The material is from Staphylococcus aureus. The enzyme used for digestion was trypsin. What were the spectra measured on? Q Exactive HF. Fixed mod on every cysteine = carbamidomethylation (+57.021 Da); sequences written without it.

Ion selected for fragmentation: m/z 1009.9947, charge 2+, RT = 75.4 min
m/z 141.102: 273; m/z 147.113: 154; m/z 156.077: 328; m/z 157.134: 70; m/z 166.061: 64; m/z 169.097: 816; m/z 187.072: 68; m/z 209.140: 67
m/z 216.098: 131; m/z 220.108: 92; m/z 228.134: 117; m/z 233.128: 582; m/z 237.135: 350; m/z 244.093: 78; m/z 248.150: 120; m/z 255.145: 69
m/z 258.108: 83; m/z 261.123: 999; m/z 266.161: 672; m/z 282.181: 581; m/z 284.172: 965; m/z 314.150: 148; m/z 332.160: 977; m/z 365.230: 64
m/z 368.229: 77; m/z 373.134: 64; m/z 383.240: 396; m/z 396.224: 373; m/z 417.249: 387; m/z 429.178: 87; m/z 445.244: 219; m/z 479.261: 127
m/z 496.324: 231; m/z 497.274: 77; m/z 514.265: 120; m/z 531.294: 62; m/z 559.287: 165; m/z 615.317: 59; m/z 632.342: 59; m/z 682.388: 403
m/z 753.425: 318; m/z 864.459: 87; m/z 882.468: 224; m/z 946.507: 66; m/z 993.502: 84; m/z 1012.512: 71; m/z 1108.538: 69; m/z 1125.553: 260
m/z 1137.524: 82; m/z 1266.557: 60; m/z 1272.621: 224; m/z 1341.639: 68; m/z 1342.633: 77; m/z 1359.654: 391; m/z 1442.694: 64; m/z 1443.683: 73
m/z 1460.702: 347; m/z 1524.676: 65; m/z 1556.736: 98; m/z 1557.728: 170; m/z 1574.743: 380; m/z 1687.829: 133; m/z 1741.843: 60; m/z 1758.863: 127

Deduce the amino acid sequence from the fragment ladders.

Precursor neutral mass is 2017.975 Da (m/z 1009.9947, charge state 2+).

y ions: C-terminus first, starting mass water plus a proton (19.018):
y1 147.113: +128.095 = K
y2 284.172: +137.059 = H
y3 383.240: +99.068 = V
y4 496.324: +113.084 = L/I
y? 682.388: +186.064 = a mass that would fit W, or A + D, or E + G
y? 753.425: +71.037 = A
y? 882.468: +129.043 = E
y? 1125.553: +243.085 = a mass that would fit D + Q, or E + N, or G + W
y? 1272.621: +147.068 = F
y? 1359.654: +87.033 = S
y? 1460.702: +101.048 = T
y? 1574.743: +114.041 = N
y? 1687.829: +113.086 = L/I
y? 1758.863: +71.034 = A
Between the last y ion and the whole peptide (MH+): 260.12 = a mass that would fit L/I + M(+15.99), or P + Y

Series: b; read from: N-terminus; start: a proton (1.007):
b2 261.123: +260.116 = a mass that would fit L/I + M(+15.99), or P + Y
b3 332.160: +71.037 = A
b4 445.244: +113.084 = L/I
b5 559.287: +114.043 = N
b? 1137.524: +578.237 = an unresolved gap
b? 1266.557: +129.033 = E

These singly charged ions give only part of the sequence: (260.116 Da)ALNTSF(243.085 Da)EA(186.064 Da)LVHK. Mass does not tell L from I, so L stands for either.

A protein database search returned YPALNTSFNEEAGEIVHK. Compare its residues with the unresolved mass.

260.116 Da is YP, whose residues add up to 260.116.
243.085 Da is NE, whose residues add up to 243.086.
186.064 Da is GE, whose residues add up to 186.064.
Total: 2017.975 Da calculated, 2017.975 Da from the precursor.

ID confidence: confident, 99%
Annotated peaks:
147.113,y1
284.172,y2
383.240,y3
496.324,y4
682.388,y6
753.425,y7
882.468,y8
1125.553,y10
1272.621,y11
1359.654,y12
1460.702,y13
1574.743,y14
1687.829,y15
1758.863,y16
261.123,b2
332.160,b3
445.244,b4
559.287,b5
1137.524,b10
1266.557,b11
266.161,y2-H2O
365.230,y3-H2O
864.459,y8-H2O
993.502,y9-H2O
1341.639,y12-H2O
1342.633,y12-NH3
1442.694,y13-H2O
1443.683,y13-NH3
1556.736,y14-H2O
1557.728,y14-NH3
1741.843,y16-NH3
314.150,b3-H2O
233.128,a2
417.249,a4
531.294,a5
141.102,internal PA-CO
169.097,internal PA
187.072,internal GE
209.140,internal VH-CO
216.098,internal NT
228.134,internal LN
237.135,internal VH
244.093,internal NE
258.108,internal EAG
282.181,internal PAL
373.134,internal NEE
396.224,internal PALN
479.261,internal EIVH
497.274,internal PALNT